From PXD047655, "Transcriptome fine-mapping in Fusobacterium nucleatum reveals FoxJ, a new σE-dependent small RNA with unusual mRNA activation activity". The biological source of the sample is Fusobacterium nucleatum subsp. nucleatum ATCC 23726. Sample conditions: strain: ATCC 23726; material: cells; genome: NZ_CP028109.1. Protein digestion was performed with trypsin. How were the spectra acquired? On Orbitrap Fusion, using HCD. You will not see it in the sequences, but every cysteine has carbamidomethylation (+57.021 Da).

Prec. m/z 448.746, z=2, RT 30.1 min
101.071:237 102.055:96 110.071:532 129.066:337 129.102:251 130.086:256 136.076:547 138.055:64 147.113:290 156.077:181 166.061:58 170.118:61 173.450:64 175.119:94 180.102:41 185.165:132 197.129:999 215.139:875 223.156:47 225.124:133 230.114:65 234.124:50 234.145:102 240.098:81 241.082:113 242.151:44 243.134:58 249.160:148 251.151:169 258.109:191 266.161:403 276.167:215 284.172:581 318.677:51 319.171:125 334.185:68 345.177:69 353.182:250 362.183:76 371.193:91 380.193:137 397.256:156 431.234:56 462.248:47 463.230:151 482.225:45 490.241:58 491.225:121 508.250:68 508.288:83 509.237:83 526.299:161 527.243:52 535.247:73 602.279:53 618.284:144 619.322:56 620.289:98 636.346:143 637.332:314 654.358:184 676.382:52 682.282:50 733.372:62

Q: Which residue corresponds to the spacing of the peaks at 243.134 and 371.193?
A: It works out to 128.059, which fits glutamine (Q) (residue mass 128.059).

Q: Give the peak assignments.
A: immonium Q at 101.071; a1 at 102.055; immonium H at 110.071; y1-H2O at 129.102; y1-NH3 at 130.086; y1 at 147.113; a2 at 215.139; internal IH-CO at 223.156; b2-H2O at 225.124; internal QE-CO at 230.114; internal QE-H2O at 240.098; internal IQ at 242.151; b2 at 243.134; internal IH at 251.151; internal QE at 258.109; y2-H2O at 266.161; y2 at 284.172; y5-H2O(2+) at 318.677; y5-NH3(2+) at 319.171; b3-H2O at 353.182; internal EIH-H2O at 362.183; b3 at 371.193; internal EIH at 380.193; y3 at 397.256; b4-H2O at 482.225; internal QEIH at 508.250; y4-H2O at 508.288; y4 at 526.299; y5-H2O at 636.346; y5-NH3 at 637.332; y5 at 654.358

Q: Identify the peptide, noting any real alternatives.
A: EIQEIHK, 99%

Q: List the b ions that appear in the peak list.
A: b2 and b3.

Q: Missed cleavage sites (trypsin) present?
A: None.

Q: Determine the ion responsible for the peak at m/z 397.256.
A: m/z 397.256 corresponds to y3, i.e. the last 3 residues (IHK), charge 1+.

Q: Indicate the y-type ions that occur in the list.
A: y1, y2, y3, y4 and y5.